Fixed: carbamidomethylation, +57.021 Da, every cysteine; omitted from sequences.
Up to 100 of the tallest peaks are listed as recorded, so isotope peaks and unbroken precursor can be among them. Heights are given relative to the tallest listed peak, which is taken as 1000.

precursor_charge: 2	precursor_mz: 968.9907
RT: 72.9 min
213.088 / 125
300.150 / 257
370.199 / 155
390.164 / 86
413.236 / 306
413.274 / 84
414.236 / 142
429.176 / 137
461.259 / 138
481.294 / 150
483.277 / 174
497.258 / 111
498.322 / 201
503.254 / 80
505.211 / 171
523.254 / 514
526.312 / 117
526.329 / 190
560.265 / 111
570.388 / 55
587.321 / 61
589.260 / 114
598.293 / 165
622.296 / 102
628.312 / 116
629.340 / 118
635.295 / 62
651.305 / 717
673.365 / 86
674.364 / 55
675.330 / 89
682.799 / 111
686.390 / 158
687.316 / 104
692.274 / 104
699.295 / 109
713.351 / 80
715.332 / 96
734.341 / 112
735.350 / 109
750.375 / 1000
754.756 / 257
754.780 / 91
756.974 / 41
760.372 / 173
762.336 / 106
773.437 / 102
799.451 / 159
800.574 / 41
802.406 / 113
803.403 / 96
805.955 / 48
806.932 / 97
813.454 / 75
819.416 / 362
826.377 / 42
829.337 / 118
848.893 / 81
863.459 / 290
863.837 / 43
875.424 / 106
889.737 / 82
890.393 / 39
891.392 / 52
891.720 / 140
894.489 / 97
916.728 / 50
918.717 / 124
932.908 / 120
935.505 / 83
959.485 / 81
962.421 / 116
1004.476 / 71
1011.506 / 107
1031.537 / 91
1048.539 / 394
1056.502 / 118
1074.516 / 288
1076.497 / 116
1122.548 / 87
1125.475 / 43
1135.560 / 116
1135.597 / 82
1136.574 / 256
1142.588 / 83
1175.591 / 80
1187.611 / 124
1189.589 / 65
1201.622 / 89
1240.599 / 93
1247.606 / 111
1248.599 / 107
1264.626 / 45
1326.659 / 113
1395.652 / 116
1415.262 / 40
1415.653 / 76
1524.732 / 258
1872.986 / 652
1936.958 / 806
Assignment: ALDLLM(ox)ESNAIVQSM(ox)AAK - 0.99
Chemical formula: C81H141N21O29S2 | Calculated monoisotopic mass: 1935.9646 Da | Explained intensity: 44% | Bond coverage: 10 of 17 | Protein's organism: Bos taurus | Measured neutral mass: 1935.967 Da | Order taken from the database: A1-D3, N9-A10, S14-K18
Ions assigned: 300.150 b3, 413.236 b4, 414.236 b4 M+1, 503.254 int LLM(ox)E, 523.254 y5, 526.329 b5, 651.305 y6, 673.365 b6, 674.364 b6 M+1, 750.375 y7, 802.406 b7, 803.403 b7 M+1, 819.416 y15^2, 863.459 y8, 1031.537 y10-NH3, 1048.539 y10, 1056.502 b10-H2O, 1074.516 b10, 1135.560 y11, 1187.611 b11, 1247.606 y12-NH3, 1248.599 y12-NH3 M+1, 1264.626 y12, 1524.732 y14, 1936.958 prec

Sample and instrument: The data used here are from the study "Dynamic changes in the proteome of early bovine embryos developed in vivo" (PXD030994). Taxon: Bos taurus. The digesting enzyme was trypsin. The mass spectrometer was timsTOF Pro.